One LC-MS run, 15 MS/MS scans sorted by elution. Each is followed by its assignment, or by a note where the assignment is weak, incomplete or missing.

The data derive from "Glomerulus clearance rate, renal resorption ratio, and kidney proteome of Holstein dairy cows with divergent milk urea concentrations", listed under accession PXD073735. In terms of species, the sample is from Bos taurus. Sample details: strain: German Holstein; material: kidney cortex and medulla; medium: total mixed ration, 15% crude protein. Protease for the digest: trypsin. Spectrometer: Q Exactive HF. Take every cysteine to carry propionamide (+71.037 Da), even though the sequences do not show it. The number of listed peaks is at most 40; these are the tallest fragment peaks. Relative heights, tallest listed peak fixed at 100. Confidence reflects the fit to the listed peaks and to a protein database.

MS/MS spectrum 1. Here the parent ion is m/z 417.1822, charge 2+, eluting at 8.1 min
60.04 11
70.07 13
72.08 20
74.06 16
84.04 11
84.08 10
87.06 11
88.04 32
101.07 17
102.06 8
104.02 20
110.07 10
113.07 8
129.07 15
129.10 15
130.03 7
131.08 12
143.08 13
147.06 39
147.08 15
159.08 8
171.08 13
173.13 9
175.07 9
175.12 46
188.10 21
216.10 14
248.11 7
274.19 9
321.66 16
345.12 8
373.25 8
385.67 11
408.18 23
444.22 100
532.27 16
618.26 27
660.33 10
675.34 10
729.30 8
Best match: NTCPGDR
Est. probability: 85%
Lower-ranked matches: other, 15%
Elemental formula: C31H52N12O13S | Calculated monoisotopic mass: 832.3498 Da | Protein match: Serine hydroxymethyltransferase, mitochondrial (SHMT2, Q3SZ20) | Species: Bos taurus | Residues whose order the peaks leave open: N1-T2, P4-D6
Annotated peaks: 70.07 is imm. P, 74.06 is imm. T, 87.06 is a1, 88.04 is imm. D, 175.12 is y1, 188.10 is a2, 216.10 is b2, 408.18 is parent-H2O^2, 444.22 is y4, 618.26 is y5

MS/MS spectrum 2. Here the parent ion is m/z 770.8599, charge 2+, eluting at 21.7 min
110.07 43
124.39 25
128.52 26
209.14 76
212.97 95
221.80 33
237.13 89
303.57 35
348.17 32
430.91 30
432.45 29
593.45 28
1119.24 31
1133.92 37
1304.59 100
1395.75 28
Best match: HVESFGDQEHVTR
Est. probability: 60%
Lower-ranked matches: other, 40%
Annotated peaks: 110.07 is imm. H, 209.14 is a2, 237.13 is b2, 348.17 is b3-H2O, 1304.59 is y11

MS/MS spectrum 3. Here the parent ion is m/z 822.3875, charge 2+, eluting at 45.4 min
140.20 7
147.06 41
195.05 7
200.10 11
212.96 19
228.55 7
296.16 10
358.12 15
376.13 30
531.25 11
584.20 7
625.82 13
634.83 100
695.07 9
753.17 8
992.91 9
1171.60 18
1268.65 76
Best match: NSCPPTSELLGSPDR
Est. probability: 60%
Lower-ranked matches: other, 40%
Annotated peaks: 296.16 is int. PPT, 358.12 is b3-H2O, 376.13 is b3, 531.25 is y5, 625.82 is y12-H2O^2, 634.83 is y12^2, 1171.60 is y11, 1268.65 is y12

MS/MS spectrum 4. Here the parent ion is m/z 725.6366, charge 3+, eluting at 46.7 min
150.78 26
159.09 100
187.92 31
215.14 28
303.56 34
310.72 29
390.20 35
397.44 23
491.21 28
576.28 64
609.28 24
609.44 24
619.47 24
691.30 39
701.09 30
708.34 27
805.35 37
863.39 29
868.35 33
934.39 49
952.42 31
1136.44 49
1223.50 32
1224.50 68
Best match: EHNQLSGWSSDENDWNEK
Est. probability: 90%
Elemental formula: C91H127N27O36 | Calculated monoisotopic mass: 2173.8937 Da | Protein match: Transmembrane glycoprotein NMB (GPNMB, A0AAA9T0T2) | Species: Bos taurus | Residues whose order the peaks leave open: E1-W8, S10-D11, N16-K18
Annotated peaks: 159.09 is imm. W, 390.20 is y3, 576.28 is y4, 691.30 is y5, 805.35 is y6, 934.39 is y7, 952.42 is b8, 1136.44 is y9, 1224.50 is b11-NH3

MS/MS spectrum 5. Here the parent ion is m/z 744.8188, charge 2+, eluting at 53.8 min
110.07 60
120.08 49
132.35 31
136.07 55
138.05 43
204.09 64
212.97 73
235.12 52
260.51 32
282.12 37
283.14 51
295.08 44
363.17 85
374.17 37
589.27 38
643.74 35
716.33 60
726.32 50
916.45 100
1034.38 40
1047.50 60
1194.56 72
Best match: M(+15.99)M(+15.99)FMSTATAFYR
Est. probability: 90%
Elemental formula: C65H97N15O19S3 | Calculated monoisotopic mass: 1487.6247 Da | Protein match: Microsomal glutathione S-transferase 1 (MGST1, F1MXY2) | Species: Bos taurus | Residues whose order the peaks leave open: S5-R12
Annotated peaks: 120.08 is imm. F, 136.07 is imm. Y, 295.08 is b2, 589.27 is y10-NH3^2, 916.45 is y8, 1047.50 is y9, 1194.56 is y10

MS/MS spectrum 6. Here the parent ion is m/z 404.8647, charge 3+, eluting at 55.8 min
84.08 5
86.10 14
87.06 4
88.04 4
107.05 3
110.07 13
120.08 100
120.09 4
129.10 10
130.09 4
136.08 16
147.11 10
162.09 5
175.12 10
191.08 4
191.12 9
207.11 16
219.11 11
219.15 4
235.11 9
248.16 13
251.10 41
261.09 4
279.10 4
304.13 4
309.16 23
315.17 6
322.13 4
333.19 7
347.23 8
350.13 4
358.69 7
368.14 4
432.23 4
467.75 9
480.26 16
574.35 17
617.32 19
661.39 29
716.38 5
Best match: DYAFVHFASR
Est. probability: 99%
Elemental formula: C57H77N15O15 | Calculated monoisotopic mass: 1211.5724 Da | Residues whose order the peaks leave open: D1-Y2, A8-S9
Annotated peaks: 88.04 is a1, 110.07 is imm. H, 120.08 is imm. F, 136.08 is imm. Y, 175.12 is y1, 191.12 is int. AF-CO, 207.11 is int. YA-CO, 219.11 is int. AF, 235.11 is int. YA, 251.10 is a2, 261.09 is b2-H2O, 279.10 is b2, 309.16 is y5^2, 333.19 is y3, 350.13 is b3, 358.69 is y6^2, 432.23 is y7^2, 467.75 is y8^2, 480.26 is y4, 617.32 is y5, 716.38 is y6

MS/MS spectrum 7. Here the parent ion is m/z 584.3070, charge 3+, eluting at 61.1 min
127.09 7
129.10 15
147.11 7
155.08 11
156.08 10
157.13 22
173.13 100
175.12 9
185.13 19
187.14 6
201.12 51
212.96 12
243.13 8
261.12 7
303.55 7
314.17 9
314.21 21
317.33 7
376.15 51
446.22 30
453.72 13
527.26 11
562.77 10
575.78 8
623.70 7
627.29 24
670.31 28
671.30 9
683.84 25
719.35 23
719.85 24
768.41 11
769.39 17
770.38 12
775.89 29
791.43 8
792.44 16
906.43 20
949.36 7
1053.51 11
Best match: SLLALEAFHVSHPCR
Est. probability: 99%
Elemental formula: C78H123N23O21S | Calculated monoisotopic mass: 1749.8985 Da | Protein match: Maleylacetoacetate isomerase (GSTZ1, A0AAA9TXU3) | Species: Bos taurus | Residues whose order the peaks leave open: S1-L2, S11-H12, P13-C14
Annotated peaks: 157.13 is int. LA-CO, 173.13 is a2, 175.12 is y1, 185.13 is int. LA, 201.12 is b2, 243.13 is int. LE, 314.17 is int. ALE, 314.21 is b3, 446.22 is y3, 453.72 is y7^2, 527.26 is y8^2, 562.77 is y9^2, 627.29 is y10^2, 670.31 is y5, 683.84 is y11^2, 719.35 is y12^2, 719.85 is y12^2 isotope, 769.39 is y6, 775.89 is y13^2, 906.43 is y7, 1053.51 is y8

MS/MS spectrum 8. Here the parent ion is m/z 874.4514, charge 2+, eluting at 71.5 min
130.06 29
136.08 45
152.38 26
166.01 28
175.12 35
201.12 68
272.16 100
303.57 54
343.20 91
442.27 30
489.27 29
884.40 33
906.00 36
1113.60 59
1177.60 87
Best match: SLAAVEPSMM(+15.99)LLENVK
Est. probability: 50%
Lower-ranked matches: SLAAVEPSM(+15.99)MLLENVK, 40%
These differ only in where the modification sits.
Protein match: Family with sequence similarity 151 member B (FAM151B, A0A3Q1N8K4) | Species: Bos taurus
Annotated peaks (top candidate): 201.12 is b2, 272.16 is b3, 343.20 is b4, 442.27 is b5, 489.27 is y4, 1113.60 is y10-CH4SO, 1177.60 is y10

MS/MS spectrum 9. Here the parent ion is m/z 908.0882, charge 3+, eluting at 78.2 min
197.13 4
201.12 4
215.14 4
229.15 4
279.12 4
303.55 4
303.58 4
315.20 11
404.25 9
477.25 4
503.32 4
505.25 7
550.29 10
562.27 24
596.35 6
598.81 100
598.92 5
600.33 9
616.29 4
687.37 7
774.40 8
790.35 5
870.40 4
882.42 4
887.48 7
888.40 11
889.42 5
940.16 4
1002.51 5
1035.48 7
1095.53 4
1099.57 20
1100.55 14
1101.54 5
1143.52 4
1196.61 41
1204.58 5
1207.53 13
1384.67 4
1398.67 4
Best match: LGVDQM(+15.99)DLFGDMSTPPDLSSPTSPAK
Est. probability: 90%
Elemental formula: C116H184N28O43S2 | Calculated monoisotopic mass: 2721.2513 Da | Protein match: DAB adaptor protein 2 (DAB2, A0A3Q1LKF9) | Species: Bos taurus | Residues whose order the peaks leave open: L1-L8, G10-D11, S13-T14, P21-S23, P24-K26
Annotated peaks: 201.12 is y2-NH3, 315.20 is y3, 550.29 is y11^2, 598.81 is y12^2, 600.33 is y6, 687.37 is y7, 774.40 is y8, 870.40 is b8-H2O, 887.48 is y9, 888.40 is b8, 1002.51 is y10, 1035.48 is b9, 1099.57 is y11, 1196.61 is y12, 1207.53 is b11, 1384.67 is y14

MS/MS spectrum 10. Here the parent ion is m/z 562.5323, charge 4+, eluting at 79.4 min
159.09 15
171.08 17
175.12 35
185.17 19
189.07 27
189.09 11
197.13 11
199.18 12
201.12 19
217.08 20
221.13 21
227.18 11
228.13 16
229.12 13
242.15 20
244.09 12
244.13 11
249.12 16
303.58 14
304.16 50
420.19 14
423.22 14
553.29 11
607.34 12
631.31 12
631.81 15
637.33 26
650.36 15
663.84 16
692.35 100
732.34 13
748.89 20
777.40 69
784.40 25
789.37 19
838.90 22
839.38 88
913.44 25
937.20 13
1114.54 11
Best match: TDGALLVNAMFFKPHWDER
Est. probability: 99%
Elemental formula: C103H151N27O28S | Calculated monoisotopic mass: 2246.0943 Da | Protein match: Serpin H1 (SERPINH1, Q2KJH6) | Species: Bos taurus | Residues whose order the peaks leave open: T1-D2, G3-L6, A9-M10, F12-K13, P14-D17
Annotated peaks: 159.09 is imm. W, 175.12 is y1, 189.09 is a2, 217.08 is b2, 242.15 is int. GAL, 244.09 is int. DGA, 304.16 is y2, 420.19 is y6^2, 553.29 is b6-H2O, 631.31 is y9^2, 631.81 is y9^2 isotope, 732.34 is y11^2, 789.37 is y12^2, 838.90 is y13^2, 839.38 is y6, 1114.54 is y8

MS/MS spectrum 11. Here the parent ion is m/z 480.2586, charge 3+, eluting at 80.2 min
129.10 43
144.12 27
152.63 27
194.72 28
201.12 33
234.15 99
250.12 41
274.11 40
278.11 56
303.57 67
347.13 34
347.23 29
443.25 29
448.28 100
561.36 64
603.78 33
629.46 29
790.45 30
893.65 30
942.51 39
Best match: NYSWVDIITISK
Est. probability: 90%
Elemental formula: C67H103N15O20 | Calculated monoisotopic mass: 1437.7504 Da | Protein match: Acireductone dioxygenase (ADI1, Q3ZBL1) | Species: Bos taurus | Residues whose order the peaks leave open: N1-Y2, S3-I7, S11-K12
Annotated peaks: 129.10 is y1-H2O, 201.12 is int. IS, 234.15 is y2, 250.12 is a2, 278.11 is b2, 347.13 is b3-H2O, 347.23 is y3, 443.25 is int. DIIT, 448.28 is y4, 561.36 is y5

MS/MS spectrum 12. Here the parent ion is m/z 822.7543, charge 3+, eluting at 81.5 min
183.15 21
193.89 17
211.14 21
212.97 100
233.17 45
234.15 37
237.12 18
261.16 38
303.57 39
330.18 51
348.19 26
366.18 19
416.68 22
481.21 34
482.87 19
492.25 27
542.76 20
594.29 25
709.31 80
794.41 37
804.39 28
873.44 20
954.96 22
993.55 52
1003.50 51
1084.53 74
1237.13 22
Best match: IFSLPPPAETLSEPNFYDTISK
Est. probability: 90%
Elemental formula: C115H172N24O36 | Calculated monoisotopic mass: 2465.2366 Da | Protein match: Small integral membrane protein 19 (SMIM19, A5D7B5) | Species: Bos taurus | Residues whose order the peaks leave open: I1-F2, P6-E13, P14-N15, F16-I20, S21-K22
Annotated peaks: 233.17 is a2, 234.15 is y2, 261.16 is b2, 330.18 is b3-H2O, 348.19 is b3, 542.76 is y9^2, 873.44 is y7, 954.96 is y17^2, 1003.50 is y18^2, 1084.53 is y9

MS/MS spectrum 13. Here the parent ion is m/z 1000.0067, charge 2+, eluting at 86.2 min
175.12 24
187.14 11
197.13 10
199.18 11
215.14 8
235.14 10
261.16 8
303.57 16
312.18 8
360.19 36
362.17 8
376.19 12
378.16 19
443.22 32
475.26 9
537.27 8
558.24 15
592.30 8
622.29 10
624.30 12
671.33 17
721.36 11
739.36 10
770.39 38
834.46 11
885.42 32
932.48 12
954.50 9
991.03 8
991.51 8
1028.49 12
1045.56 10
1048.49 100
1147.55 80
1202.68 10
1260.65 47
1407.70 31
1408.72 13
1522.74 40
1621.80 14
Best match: LTYVDFLVYDVLDMHR
Est. probability: 99%
Elemental formula: C93H139N21O26S | Calculated monoisotopic mass: 1997.9921 Da | Residues whose order the peaks leave open: L1-T2
Annotated peaks: 175.12 is y1, 187.14 is a2, 197.13 is b2-H2O, 215.14 is b2, 261.16 is int. FL, 312.18 is y2, 360.19 is b3-H2O, 362.17 is int. VDF, 376.19 is int. DFL, 378.16 is int. YVD, 443.22 is y3, 475.26 is int. VDFL, 558.24 is y4, 592.30 is b5, 671.33 is y5, 721.36 is b6-H2O, 739.36 is b6, 770.39 is y6, 834.46 is b7-H2O, 885.42 is y7, 991.51 is parent-NH3^2, 1048.49 is y8, 1147.55 is y9, 1260.65 is y10, 1407.70 is y11, 1522.74 is y12, 1621.80 is y13

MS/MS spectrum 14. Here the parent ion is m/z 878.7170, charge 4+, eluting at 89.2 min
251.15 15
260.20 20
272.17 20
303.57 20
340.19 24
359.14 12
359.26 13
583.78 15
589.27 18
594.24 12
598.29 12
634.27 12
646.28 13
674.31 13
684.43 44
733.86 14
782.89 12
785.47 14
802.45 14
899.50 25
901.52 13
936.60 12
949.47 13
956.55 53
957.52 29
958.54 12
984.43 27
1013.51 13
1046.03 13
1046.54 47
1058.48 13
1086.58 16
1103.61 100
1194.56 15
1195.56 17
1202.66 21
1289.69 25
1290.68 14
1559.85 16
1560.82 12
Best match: GDNPNKPM(+15.99)NPLITGVFGAIAGAASVFGNTPLDVIK
Est. probability: 90%
Elemental formula: C157H251N41O48S | Calculated monoisotopic mass: 3510.8181 Da | Protein match: Tricarboxylate transport protein, mitochondrial (SLC25A1, P79110) | Species: Bos taurus | Residues whose order the peaks leave open: G1-N9, P10-L11, I12-V15, F16-I19, A20-A23, P30-D32, I34-K35
Annotated peaks: 260.20 is y2, 340.19 is int. PNK, 359.14 is int. PM(+15.99)N, 359.26 is y3, 589.27 is b11-NH3^2, 684.43 is y6, 782.89 is b15^2, 785.47 is y7, 899.50 is y8, 956.55 is y9, 984.43 is b9, 1086.58 is y10-NH3, 1103.61 is y10, 1194.56 is b11, 1195.56 is b11 isotope, 1202.66 is y11, 1289.69 is y12, 1559.85 is y16

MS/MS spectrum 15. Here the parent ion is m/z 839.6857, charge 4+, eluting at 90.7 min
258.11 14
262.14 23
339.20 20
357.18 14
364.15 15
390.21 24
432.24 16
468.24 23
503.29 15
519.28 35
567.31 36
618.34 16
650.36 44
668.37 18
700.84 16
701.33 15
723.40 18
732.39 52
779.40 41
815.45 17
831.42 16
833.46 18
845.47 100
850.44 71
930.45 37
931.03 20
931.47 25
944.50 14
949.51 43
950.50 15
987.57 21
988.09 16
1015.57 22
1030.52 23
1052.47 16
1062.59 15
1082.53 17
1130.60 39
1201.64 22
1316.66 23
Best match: QEAIFEILTSEFSYQHSLGILVAEFLQSR
Est. probability: 90%
Elemental formula: C154H235N37O47 | Calculated monoisotopic mass: 3354.7136 Da | Protein match: Rho guanine nucleotide exchange factor 16 (ARHGEF16, A0AAF6DLE6) | Species: Bos taurus | Residues whose order the peaks leave open: Q1-E2, A3-I7, T9-I20, Q27-R29
Annotated peaks: 258.11 is b2, 364.15 is int. SEF, 390.21 is y3, 503.29 is y4, 650.36 is y5, 779.40 is y6, 831.42 is b7, 850.44 is y7, 944.50 is b8, 949.51 is y8, 1062.59 is y9, 1082.53 is b19-NH3^2